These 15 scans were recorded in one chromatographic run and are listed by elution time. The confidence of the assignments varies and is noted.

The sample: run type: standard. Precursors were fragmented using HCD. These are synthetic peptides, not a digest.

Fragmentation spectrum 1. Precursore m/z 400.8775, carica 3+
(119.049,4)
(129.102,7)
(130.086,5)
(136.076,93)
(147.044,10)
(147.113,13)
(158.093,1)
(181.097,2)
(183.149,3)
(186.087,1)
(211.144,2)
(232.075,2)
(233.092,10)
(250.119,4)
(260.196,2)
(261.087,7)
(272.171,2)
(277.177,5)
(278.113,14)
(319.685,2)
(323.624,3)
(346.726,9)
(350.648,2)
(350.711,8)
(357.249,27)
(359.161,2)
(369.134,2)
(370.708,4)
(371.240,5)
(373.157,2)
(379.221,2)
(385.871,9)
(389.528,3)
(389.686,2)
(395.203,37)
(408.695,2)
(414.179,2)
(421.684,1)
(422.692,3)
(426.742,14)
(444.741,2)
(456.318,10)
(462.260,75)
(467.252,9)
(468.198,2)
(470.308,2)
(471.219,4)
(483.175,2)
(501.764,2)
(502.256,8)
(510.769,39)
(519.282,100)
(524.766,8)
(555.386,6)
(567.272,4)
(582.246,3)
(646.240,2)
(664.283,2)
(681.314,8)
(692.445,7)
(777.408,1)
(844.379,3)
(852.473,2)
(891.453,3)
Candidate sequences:
1. YNAC(cam)HVVPIK (confidence 0.99)
Calculated monoisotopic mass: 1199.6121 Da
Residues whose order the peaks leave open: none
Matched peaks: y1-H2O = 129.10; y1-NH3 = 130.09; immonium Y = 136.08; y1 = 147.11; internal NA-CO = 158.09; internal PI-CO = 183.15; internal NA = 186.09; internal PI = 211.14; internal AC(cam) = 232.08; a2 = 250.12; y2 = 260.20; b2-NH3 = 261.09; b2 = 278.11; b5^2 = 323.62; y6^2 = 346.73; y3 = 357.25; internal AC(cam)H = 369.13; b6^2 = 373.16; precursor-NH3^3 = 395.20; b7-NH3^2 = 414.18; b7^2 = 422.69; y7^2 = 426.74; y4 = 456.32; y8^2 = 462.26; b8^2 = 471.22; internal NAC(cam)H = 483.18; y9-NH3^2 = 510.77; y9^2 = 519.28; y5 = 555.39; b5 = 646.24; y6 = 692.45; b7 = 844.38; y7 = 852.47

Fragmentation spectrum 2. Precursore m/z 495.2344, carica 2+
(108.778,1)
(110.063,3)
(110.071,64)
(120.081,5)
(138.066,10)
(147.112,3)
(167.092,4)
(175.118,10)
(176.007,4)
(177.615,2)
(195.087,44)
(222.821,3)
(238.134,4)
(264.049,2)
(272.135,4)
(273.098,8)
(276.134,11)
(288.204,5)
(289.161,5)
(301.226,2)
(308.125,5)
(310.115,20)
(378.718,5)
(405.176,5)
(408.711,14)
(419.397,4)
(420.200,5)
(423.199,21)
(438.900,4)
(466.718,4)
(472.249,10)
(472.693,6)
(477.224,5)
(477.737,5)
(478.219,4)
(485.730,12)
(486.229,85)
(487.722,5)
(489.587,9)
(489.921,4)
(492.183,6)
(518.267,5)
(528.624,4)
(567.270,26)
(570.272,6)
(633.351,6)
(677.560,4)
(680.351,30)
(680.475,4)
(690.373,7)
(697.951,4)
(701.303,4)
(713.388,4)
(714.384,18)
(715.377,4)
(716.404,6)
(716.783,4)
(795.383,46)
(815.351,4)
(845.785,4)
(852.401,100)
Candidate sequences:
1. HGDIFMNR (confidence 0.99)
Calculated monoisotopic mass: 988.4549 Da
Residues whose order the peaks leave open: none
Matched peaks: immonium H = 110.07; immonium F = 120.08; a2 = 167.09; y1 = 175.12; b2 = 195.09; y2-NH3 = 272.14; y2 = 289.16; b3 = 310.12; y3 = 420.20; b4 = 423.20; precursor-H2O^2 = 486.23; y4 = 567.27; b5 = 570.27; y5 = 680.35; b6 = 701.30; y6 = 795.38; b7 = 815.35; y7 = 852.40

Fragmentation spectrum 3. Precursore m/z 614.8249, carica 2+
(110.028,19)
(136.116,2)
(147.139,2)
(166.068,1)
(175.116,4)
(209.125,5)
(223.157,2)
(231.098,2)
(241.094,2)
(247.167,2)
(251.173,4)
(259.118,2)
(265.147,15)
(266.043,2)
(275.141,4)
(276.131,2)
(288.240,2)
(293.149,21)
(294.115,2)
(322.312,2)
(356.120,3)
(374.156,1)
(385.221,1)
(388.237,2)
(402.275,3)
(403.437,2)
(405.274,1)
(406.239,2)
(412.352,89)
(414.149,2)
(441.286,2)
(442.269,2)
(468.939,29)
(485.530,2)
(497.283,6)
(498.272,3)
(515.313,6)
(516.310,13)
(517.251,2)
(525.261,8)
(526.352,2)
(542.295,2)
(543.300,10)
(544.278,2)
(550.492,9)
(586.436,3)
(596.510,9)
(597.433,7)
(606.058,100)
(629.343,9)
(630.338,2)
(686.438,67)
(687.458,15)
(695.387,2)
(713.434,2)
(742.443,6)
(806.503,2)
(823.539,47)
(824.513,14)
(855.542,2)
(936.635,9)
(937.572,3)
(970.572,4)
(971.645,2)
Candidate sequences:
1. EYIHAVNNLR (confidence 0.60)
Matched peaks: y1 = 175.12; y3-NH3 = 385.22

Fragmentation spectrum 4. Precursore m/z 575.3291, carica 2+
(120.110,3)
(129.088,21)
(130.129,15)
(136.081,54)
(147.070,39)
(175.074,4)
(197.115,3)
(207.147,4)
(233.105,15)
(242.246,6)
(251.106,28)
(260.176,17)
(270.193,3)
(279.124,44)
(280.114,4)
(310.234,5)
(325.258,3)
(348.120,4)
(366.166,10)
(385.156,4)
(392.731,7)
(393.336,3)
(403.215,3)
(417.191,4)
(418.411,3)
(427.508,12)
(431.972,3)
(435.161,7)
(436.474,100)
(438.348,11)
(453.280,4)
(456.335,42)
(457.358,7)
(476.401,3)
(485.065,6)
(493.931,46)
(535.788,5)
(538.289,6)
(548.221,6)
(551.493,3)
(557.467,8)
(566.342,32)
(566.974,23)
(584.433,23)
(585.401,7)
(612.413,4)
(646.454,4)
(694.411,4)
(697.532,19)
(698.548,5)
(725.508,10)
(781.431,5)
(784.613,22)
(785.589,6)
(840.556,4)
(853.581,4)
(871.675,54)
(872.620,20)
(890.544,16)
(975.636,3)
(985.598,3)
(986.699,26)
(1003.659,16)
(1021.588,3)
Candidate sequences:
1. YDSSLKPVLK (confidence 0.60)
Matched peaks: a2 = 251.11; b3-H2O = 348.12

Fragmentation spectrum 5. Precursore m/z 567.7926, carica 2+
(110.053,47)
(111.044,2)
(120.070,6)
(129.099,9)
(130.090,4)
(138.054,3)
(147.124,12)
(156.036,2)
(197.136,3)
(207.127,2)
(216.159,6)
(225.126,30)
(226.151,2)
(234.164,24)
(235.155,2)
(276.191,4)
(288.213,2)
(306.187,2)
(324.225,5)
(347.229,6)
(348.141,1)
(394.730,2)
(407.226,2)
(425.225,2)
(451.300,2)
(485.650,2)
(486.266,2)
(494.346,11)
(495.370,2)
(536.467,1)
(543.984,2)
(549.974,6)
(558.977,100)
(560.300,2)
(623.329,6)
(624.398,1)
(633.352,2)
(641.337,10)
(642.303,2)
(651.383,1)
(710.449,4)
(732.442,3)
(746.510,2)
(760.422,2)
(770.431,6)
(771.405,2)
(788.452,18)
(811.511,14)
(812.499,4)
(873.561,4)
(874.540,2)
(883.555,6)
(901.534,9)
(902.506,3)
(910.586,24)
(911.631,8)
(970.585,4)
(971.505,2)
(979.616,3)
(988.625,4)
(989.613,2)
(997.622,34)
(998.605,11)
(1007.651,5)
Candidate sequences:
1. HSVTSEFLSK (confidence 0.60)
Matched peaks: y3 = 347.23; y5 = 623.33

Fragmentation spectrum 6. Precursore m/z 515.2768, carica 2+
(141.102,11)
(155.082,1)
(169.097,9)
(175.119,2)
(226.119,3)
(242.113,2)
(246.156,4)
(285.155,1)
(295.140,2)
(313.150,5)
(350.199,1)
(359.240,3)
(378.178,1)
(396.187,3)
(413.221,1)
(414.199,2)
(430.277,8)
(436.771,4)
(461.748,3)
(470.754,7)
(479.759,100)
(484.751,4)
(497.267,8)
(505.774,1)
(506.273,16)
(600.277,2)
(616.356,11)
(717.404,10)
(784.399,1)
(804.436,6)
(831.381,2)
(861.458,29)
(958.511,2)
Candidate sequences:
1. APGSTWAIAR (confidence 0.99)
Calculated monoisotopic mass: 1028.5403 Da
Residues whose order the peaks leave open: none
Matched peaks: a2 = 141.10; internal PG = 155.08; b2 = 169.10; y1 = 175.12; b3 = 226.12; internal PGS = 242.11; y2 = 246.16; a4 = 285.16; b4-H2O = 295.14; b4 = 313.15; y6-H2O^2 = 350.20; y3 = 359.24; b5-H2O = 396.19; b5 = 414.20; y4 = 430.28; y9-H2O^2 = 470.75; y9^2 = 479.76; precursor-H2O^2 = 506.27; b6 = 600.28; y5 = 616.36; y6 = 717.40; b8 = 784.40; y7 = 804.44; y8 = 861.46; y9 = 958.51

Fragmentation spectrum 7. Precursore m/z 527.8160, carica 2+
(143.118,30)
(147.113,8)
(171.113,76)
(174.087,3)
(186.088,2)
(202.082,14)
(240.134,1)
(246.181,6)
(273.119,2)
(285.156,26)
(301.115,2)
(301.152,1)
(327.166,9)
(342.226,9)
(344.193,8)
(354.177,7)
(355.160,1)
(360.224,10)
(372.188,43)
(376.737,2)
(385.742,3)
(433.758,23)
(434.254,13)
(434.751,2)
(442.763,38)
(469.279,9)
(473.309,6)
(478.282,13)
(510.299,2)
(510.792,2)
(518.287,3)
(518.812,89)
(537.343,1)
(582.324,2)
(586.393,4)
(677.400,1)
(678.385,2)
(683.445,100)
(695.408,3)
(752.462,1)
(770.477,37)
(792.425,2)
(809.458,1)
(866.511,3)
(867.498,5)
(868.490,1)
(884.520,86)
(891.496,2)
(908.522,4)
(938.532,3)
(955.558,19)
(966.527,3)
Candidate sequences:
1. VANSPLLNVK (confidence 0.99)
Calculated monoisotopic mass: 1053.6182 Da
Residues whose order the peaks leave open: none
Matched peaks: a2 = 143.12; y1 = 147.11; b2 = 171.11; internal NS-CO = 174.09; internal AN = 186.09; internal NS = 202.08; y2 = 246.18; internal ANS = 273.12; b3 = 285.16; y6^2 = 342.23; a4 = 344.19; b4-H2O = 354.18; b4-NH3 = 355.16; y3 = 360.22; b4 = 372.19; y7-H2O^2 = 376.74; y7^2 = 385.74; y8-H2O^2 = 433.76; y8-NH3^2 = 434.25; y8^2 = 442.76; y9-H2O^2 = 469.28; y4 = 473.31; y9^2 = 478.28; precursor-H2O^2 = 518.81; internal PLLNV = 537.34; b6 = 582.32; y5 = 586.39; b7-H2O = 677.40; b7-NH3 = 678.39; y6 = 683.45; b7 = 695.41; y7-H2O = 752.46; y7 = 770.48; b8-NH3 = 792.43; b8 = 809.46; y8-H2O = 866.51; y8-NH3 = 867.50; y8 = 884.52; b9-NH3 = 891.50; b9 = 908.52; y9-NH3 = 938.53; y9 = 955.56

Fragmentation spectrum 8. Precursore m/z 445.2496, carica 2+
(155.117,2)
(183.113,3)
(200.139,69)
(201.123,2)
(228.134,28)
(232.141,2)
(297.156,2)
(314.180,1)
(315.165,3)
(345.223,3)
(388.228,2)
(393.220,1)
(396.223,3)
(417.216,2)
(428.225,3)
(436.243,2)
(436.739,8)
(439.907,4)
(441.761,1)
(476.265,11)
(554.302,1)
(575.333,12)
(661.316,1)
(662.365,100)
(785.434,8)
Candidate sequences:
1. NISVMLGR (confidence 0.99)
Calculated monoisotopic mass: 888.4851 Da
Residues whose order the peaks leave open: G7-R8
Matched peaks: internal IS-H2O = 183.11; a2 = 200.14; internal IS = 201.12; b2 = 228.13; y2 = 232.14; b3-H2O = 297.16; b3 = 315.17; y3 = 345.22; y7^2 = 388.23; b4-H2O = 396.22; precursor-H2O^2 = 436.24; precursor-NH3^2 = 436.74; y4 = 476.27; y5 = 575.33; y6 = 662.37

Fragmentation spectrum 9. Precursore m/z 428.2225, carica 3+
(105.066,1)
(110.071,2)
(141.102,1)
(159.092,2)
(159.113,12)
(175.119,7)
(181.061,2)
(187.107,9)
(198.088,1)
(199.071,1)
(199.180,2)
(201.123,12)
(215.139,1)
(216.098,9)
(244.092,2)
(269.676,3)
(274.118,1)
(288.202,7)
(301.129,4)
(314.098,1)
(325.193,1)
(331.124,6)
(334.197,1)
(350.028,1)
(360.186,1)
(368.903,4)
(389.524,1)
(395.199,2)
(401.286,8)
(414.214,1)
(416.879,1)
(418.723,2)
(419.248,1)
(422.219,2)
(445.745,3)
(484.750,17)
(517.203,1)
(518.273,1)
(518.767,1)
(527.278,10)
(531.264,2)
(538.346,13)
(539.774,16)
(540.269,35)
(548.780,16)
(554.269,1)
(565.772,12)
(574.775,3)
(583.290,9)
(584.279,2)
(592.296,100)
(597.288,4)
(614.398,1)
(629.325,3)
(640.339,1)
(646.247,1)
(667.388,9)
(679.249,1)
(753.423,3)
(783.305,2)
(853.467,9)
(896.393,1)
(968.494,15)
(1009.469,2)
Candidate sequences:
1. VSQDWEHLIR (confidence 0.99)
Calculated monoisotopic mass: 1281.6466 Da
Residues whose order the peaks leave open: none
Matched peaks: immonium H = 110.07; immonium W = 159.09; a2 = 159.11; y1 = 175.12; b2 = 187.11; internal SQ-H2O = 198.09; internal SQ = 216.10; internal QD = 244.09; y4^2 = 269.68; y2 = 288.20; y5-H2O^2 = 325.19; internal SQD = 331.12; y5^2 = 334.20; y9^3 = 395.20; y3 = 401.29; y6-NH3^2 = 418.72; precursor-H2O^3 = 422.22; y7^2 = 484.75; internal SQDW = 517.20; y4 = 538.35; y8-H2O^2 = 539.77; y8-NH3^2 = 540.27; y8^2 = 548.78; y9-H2O^2 = 583.29; y9^2 = 592.30; y5 = 667.39; y6 = 853.47; y7 = 968.49

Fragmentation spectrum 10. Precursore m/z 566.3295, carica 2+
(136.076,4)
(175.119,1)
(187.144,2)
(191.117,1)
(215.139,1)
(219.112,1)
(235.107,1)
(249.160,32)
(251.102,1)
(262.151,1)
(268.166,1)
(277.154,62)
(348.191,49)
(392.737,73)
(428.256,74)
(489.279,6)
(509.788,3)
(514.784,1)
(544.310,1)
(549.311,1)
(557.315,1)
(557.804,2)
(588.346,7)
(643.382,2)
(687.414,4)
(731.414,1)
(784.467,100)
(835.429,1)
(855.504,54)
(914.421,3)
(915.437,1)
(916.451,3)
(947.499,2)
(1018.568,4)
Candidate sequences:
1. LYAPVVNISR (confidence 0.99)
Calculated monoisotopic mass: 1130.6448 Da
Residues whose order the peaks leave open: N7-I8
Matched peaks: immonium Y = 136.08; y1 = 175.12; internal YA = 235.11; a2 = 249.16; y2 = 262.15; internal APV = 268.17; b2 = 277.15; b3 = 348.19; y7^2 = 392.74; y8^2 = 428.26; y4 = 489.28; y9^2 = 509.79; b5 = 544.31; y5 = 588.35; b6 = 643.38; y6 = 687.41; y7 = 784.47; y8 = 855.50; y9 = 1018.57

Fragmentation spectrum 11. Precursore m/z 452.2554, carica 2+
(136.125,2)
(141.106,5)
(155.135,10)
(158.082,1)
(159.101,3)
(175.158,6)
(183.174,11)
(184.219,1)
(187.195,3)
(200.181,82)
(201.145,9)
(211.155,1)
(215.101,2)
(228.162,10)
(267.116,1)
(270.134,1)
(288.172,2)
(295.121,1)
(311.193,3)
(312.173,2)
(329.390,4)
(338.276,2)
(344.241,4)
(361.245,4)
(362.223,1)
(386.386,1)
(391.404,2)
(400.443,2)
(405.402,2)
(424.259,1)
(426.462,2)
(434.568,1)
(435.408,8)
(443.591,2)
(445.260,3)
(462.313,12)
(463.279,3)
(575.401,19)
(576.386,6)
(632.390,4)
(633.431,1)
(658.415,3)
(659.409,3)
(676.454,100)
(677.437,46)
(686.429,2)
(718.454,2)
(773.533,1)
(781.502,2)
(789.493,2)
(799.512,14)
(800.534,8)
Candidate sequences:
1. NITLTWR (confidence 0.60)
Matched peaks: y4^2 = 288.17; b4-H2O = 424.26

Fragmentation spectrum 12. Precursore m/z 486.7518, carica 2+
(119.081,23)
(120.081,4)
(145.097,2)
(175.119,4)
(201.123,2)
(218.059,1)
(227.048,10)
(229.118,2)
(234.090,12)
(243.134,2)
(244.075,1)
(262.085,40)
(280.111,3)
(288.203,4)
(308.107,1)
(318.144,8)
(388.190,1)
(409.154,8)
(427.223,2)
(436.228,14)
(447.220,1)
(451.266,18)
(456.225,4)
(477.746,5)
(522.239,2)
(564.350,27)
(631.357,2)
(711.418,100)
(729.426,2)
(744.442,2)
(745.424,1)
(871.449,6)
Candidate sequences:
1. TC(cam)FLYLR (confidence 0.99)
Calculated monoisotopic mass: 971.4899 Da
Residues whose order the peaks leave open: none
Matched peaks: immonium F = 120.08; y1 = 175.12; a2 = 234.09; b2-H2O = 244.08; b2 = 262.09; internal C(cam)F-CO = 280.11; y2 = 288.20; internal C(cam)F = 308.11; b3 = 409.15; y6^2 = 436.23; y3 = 451.27; precursor-H2O^2 = 477.75; b4 = 522.24; y4 = 564.35; y5 = 711.42; y6 = 871.45

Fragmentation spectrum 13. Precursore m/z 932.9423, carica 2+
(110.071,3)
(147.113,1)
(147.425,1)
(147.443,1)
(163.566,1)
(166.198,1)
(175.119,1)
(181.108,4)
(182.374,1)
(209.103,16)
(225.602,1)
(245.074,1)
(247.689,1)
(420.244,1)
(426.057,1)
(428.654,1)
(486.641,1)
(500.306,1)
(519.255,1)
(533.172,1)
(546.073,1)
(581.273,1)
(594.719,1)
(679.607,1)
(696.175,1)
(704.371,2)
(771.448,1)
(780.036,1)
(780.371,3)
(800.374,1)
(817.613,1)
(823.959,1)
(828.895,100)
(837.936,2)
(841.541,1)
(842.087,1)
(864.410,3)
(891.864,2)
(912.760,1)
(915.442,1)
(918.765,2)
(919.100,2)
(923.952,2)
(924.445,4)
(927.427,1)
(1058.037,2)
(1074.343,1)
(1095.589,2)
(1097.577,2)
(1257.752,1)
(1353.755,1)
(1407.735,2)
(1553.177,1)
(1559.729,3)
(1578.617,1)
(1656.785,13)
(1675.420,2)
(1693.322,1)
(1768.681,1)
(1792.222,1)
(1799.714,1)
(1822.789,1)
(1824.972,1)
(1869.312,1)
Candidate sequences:
1. HAPPC(cam)LANFYIFSGDR (confidence 0.90)
Calculated monoisotopic mass: 1863.8726 Da
Residues whose order the peaks leave open: P4-I11, F12-D15
Matched peaks: immonium H = 110.07; y1 = 175.12; a2 = 181.11; b2 = 209.10; y5 = 581.27; y13^2 = 780.37; y14^2 = 828.90; y15^2 = 864.41; y13 = 1559.73; y14 = 1656.79

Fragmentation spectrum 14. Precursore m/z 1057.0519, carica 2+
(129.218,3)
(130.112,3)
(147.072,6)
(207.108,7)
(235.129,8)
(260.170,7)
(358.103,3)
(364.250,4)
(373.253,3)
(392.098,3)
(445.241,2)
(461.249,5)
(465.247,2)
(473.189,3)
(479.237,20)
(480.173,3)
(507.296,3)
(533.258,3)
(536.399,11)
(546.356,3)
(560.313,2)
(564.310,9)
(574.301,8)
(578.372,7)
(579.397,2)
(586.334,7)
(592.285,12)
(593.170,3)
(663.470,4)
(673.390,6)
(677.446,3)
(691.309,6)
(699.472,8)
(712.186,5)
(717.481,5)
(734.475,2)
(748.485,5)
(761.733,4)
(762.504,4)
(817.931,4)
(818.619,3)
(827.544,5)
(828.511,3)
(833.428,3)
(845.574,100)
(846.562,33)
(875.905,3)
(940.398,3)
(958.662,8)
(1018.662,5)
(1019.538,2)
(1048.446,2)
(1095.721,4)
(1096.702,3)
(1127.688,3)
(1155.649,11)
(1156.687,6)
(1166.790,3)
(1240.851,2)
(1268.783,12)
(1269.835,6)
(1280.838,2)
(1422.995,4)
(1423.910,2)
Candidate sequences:
1. SFEDLVAANAHIPPDYLLK (confidence 0.60)
Matched peaks: no assignments

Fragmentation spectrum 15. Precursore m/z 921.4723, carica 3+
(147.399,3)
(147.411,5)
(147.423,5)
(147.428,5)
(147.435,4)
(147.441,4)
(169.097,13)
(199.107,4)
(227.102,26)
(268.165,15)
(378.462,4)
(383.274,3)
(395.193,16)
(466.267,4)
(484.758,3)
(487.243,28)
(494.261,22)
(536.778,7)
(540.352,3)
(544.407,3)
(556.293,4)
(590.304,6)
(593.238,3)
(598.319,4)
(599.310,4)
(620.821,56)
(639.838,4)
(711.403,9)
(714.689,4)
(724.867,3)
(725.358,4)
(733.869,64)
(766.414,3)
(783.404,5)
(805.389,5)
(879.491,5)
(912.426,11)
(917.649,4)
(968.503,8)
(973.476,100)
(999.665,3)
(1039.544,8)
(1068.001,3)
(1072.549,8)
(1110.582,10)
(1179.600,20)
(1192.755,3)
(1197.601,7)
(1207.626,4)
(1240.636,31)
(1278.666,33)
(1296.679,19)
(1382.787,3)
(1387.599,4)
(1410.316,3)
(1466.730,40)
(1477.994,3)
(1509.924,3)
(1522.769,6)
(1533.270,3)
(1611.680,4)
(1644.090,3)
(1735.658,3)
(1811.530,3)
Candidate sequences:
1. AGEGLGLIQEAASVPEPAVPADLAEMAR (confidence 0.90)
Calculated monoisotopic mass: 2761.3956 Da
Residues whose order the peaks leave open: A1-L7, Q9-E10, P15-E16, P17-A18, P20-A21, D22-R28
Matched peaks: internal PA = 169.10; internal PE-CO = 199.11; internal PE = 227.10; internal PAV = 268.17; internal PEPA = 395.19; y9^2 = 487.24; internal PEPAV = 494.26; y10^2 = 536.78; b7 = 598.32; y12^2 = 620.82; b8 = 711.40; y14-H2O^2 = 724.87; y14-NH3^2 = 725.36; y14^2 = 733.87; y15^2 = 783.40; y7 = 805.39; b10 = 968.50; y9 = 973.48; b11 = 1039.54; y10 = 1072.55; b12 = 1110.58; b13-H2O = 1179.60; b13 = 1197.60; y12 = 1240.64; b14-H2O = 1278.67; b14 = 1296.68; y14 = 1466.73; b16 = 1522.77